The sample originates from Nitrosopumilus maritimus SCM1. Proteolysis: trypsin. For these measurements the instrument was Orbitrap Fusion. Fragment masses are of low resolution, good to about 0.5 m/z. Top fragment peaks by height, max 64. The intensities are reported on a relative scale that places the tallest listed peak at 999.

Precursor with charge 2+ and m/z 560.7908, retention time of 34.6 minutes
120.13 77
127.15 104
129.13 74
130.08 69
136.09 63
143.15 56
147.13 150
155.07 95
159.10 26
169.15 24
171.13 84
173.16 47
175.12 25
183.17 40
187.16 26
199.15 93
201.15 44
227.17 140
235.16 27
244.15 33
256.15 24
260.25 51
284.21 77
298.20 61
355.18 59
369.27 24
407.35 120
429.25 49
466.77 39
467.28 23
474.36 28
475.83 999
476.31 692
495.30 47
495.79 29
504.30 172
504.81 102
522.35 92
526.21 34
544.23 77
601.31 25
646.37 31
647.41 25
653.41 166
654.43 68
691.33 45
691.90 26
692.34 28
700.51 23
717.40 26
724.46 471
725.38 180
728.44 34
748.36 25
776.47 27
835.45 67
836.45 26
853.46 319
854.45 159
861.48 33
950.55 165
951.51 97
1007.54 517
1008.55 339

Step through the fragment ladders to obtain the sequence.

For the precursor at m/z 560.7908 in charge state 2+, the neutral mass is 1119.567 Da.

y fragments, read from the C-terminus, starting with one water and one proton (19.018):
y1 147.13: +128.11 = K/Q
y2 260.25: +113.12 = L/I
y3 407.35: +147.10 = F
y4 522.35: +115.00 = D
y5 653.41: +131.06 = M
y6 724.46: +71.05 = A
y7 853.46: +129.00 = E
y8 950.55: +97.09 = P
y9 1007.54: +56.99 = G
Mass difference, last y ion to MH+: 113.03 = L/I

b ions read from the N-terminal end; the starting point is a proton (1.007):
b2 171.13: +170.12 = a gap, perhaps A + V, or G + L/I
b 861.48: +690.35 = a gap that this step does not resolve
The last b ion falls 241.08 short of MH+ minus water, which corresponds to a gap, perhaps K/Q + L/I

The peptide that matches is IGPEAMDFLK, with a calculated mass of 1119.563 Da. Telling L from I or K from Q takes more than these masses.

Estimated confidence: almost certain, 99%
Peak annotations:
y1 147.13
y2 260.25
y3 407.35
y4 522.35
y5 653.41
y6 724.46
y7 853.46
y8 950.55
y8^2 475.83
y9 1007.54
b2 171.13
b8 861.48
y1-H2O 129.13
y7-H2O 835.45
a2 143.15
a4 369.27
y4-H2O or y9^2 504.30
immonium F 120.13
y5 iso1 654.43
y6 iso1 725.38
y7 iso1 854.45
y8 iso1 951.51
y9 iso1 1008.55